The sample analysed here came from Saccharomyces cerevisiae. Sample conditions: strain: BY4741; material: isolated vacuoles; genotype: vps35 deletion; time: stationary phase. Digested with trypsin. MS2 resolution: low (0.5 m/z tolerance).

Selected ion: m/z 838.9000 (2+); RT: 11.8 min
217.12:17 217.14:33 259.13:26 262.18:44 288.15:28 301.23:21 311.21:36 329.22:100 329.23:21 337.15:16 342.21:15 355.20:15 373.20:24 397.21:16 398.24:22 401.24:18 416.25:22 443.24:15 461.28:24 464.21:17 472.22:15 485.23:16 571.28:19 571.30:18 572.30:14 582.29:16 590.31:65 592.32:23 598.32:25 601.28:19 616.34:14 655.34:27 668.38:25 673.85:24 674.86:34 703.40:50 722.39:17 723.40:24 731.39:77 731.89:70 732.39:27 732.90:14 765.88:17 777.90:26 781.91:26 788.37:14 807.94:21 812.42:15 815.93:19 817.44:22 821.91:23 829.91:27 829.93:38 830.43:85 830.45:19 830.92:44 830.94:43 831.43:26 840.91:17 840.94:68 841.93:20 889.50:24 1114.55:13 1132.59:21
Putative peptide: NTISEAGDK[Carboxymethyl]LEQADK
Match confidence: moderate
Annotation: 262.18: y2 | 301.23: a3 | 311.21: b3-H2O | 329.22: b3 | 398.24: b4-H2O | 416.25: b4 | 443.24: y4-H2O | 461.28: y4 | 590.31: y5 | 598.32: b6-H2O | 616.34: b6 | 655.34: b7-H2O | 674.86: y12^2 | 703.40: y6 | 731.39: y13^2 | 781.91: y14^2 | 788.37: b8 | 829.93: p-H2O^2 | 889.50: y7 | 1114.55: y10-H2O | 1132.59: y10